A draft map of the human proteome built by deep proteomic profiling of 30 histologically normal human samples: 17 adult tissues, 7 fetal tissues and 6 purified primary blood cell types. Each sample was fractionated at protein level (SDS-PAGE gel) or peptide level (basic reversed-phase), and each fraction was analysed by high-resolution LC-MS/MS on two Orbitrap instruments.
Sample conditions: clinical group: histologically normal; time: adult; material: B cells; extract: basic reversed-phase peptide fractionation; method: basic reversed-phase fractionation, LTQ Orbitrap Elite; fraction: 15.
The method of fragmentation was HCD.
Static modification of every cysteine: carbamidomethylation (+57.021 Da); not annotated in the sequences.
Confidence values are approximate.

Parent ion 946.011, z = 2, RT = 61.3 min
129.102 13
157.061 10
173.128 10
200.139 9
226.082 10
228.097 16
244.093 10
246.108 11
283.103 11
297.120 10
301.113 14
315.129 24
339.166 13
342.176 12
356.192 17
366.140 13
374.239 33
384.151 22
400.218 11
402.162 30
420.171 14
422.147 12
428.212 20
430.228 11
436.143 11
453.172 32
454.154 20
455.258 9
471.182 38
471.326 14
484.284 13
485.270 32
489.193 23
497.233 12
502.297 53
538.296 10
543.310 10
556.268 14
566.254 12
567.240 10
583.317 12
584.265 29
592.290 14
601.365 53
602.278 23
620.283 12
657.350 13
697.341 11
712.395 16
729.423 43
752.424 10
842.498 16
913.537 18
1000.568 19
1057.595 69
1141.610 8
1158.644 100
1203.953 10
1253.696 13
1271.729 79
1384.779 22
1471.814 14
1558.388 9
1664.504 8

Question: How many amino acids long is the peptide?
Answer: 19 residues long.

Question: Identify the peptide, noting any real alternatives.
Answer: SSSGTSILTGSAIQVQNIK
Estimated probability: 99%

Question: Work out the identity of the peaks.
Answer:
374.239: y3
502.297: y4
601.365: y5
729.423: y6
842.498: y7
913.537: y8
1000.568: y9
1057.595: y10
1158.644: y11
1271.729: y12
420.171: b5
620.283: b7
129.102: y1-H2O
484.284: y4-H2O
485.270: y4-NH3
712.395: y6-NH3
1141.610: y11-NH3
157.061: b2-H2O
244.093: b3-H2O
301.113: b4-H2O
402.162: b5-H2O
489.193: b6-H2O
602.278: b7-H2O
592.290: a7
228.097: int. SGT-H2O
246.108: int. SGT
342.176: int. VQN
356.192: int. QVQ
400.218: int. SAIQ
455.258: int. VQNI

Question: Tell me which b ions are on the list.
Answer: b5 and b7.